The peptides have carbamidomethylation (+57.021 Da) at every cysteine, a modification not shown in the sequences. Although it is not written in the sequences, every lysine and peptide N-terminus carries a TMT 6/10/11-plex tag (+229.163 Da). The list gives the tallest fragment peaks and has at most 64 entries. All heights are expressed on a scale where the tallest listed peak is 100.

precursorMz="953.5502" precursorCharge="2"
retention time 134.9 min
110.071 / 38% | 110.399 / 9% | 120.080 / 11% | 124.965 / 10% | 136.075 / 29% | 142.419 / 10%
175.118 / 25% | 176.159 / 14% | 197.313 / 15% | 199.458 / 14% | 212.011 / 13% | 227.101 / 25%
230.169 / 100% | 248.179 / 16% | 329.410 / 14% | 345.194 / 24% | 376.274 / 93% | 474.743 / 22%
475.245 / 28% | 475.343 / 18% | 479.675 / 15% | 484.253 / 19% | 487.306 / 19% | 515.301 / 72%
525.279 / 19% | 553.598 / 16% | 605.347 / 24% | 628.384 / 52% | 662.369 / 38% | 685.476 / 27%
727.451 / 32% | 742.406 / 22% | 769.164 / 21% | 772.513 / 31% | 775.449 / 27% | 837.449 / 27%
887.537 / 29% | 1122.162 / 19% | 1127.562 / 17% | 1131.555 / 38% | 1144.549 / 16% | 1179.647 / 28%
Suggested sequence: DGLIVYEDSPLVK
Reliability: very high
Modifications: only the fixed ones
Bonds covered: 9 of 12
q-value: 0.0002
Source protein: VWFA domain-containing protein (VWA8, A0ABI7Y807)
Observed mass: 1905.086 Da
Peak identities:
110.071 / 38% (none) | 110.399 / 9% (none) | 120.080 / 11% (none) | 124.965 / 10% (none) | 136.075 / 29% (Imm-Y) | 142.419 / 10% (none)
175.118 / 25% (none) | 176.159 / 14% (none) | 197.313 / 15% (none) | 199.458 / 14% (none) | 212.011 / 13% (none) | 227.101 / 25% (none)
230.169 / 100% (cleaved tag) | 248.179 / 16% (none) | 329.410 / 14% (none) | 345.194 / 24% (b(1)) | 376.274 / 93% (y(1)) | 474.743 / 22% (none)
475.245 / 28% (none) | 475.343 / 18% (y(2)) | 479.675 / 15% (none) | 484.253 / 19% (none) | 487.306 / 19% (a(3)) | 515.301 / 72% (b(3))
525.279 / 19% (none) | 553.598 / 16% (none) | 605.347 / 24% (none) | 628.384 / 52% (b(4)) | 662.369 / 38% (none) | 685.476 / 27% (y(4))
727.451 / 32% (b(5)) | 742.406 / 22% (none) | 769.164 / 21% (none) | 772.513 / 31% (y(5)) | 775.449 / 27% (none) | 837.449 / 27% (none)
887.537 / 29% (y(6)) | 1122.162 / 19% (none) | 1127.562 / 17% (none) | 1131.555 / 38% (none) | 1144.549 / 16% (none) | 1179.647 / 28% (y(8))

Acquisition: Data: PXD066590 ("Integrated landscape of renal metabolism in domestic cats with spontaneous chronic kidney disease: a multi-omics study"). Source species: Felis catus. Conditions of this sample: material: kidney cortex. The protease used was trypsin. Spectra were acquired on Orbitrap Fusion Lumos.